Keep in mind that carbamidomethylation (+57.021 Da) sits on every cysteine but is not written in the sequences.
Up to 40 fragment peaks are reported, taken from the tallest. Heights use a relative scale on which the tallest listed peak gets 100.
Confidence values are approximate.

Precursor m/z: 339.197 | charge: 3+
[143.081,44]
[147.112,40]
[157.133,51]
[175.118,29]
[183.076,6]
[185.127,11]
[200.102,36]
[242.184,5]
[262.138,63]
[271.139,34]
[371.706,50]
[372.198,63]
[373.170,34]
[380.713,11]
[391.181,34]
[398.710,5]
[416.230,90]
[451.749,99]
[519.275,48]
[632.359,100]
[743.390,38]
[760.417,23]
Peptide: LAAQLKEDK (confidence 0.99)
Modifications: none
Formula: C44H78N12O15
Peptide ends: one end was not made by the enzyme
Residues the ladder does not order: none
Peak assignments:
int(AA)	143.081
y1	147.112
a2	157.133
b2	185.127
int(AQ)	200.102
int(LK)	242.184
y2	262.138
int(AAQ)	271.139
y6-H2O++	371.706
y6-NH3++	372.198
y3-H2O	373.170
y6++	380.713
y3	391.181
y7++	416.230
y8++	451.749
y4	519.275
y5	632.359
y6-NH3	743.390
y6	760.417

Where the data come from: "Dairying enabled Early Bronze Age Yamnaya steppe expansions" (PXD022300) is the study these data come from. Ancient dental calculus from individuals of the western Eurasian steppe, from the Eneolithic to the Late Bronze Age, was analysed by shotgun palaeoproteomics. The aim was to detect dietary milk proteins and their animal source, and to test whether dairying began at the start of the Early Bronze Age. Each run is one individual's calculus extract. Sample conditions: organism: Homo sapiens; material: dental calculus (ancient). The proteins were cleaved with trypsin. Run on Q Exactive HF.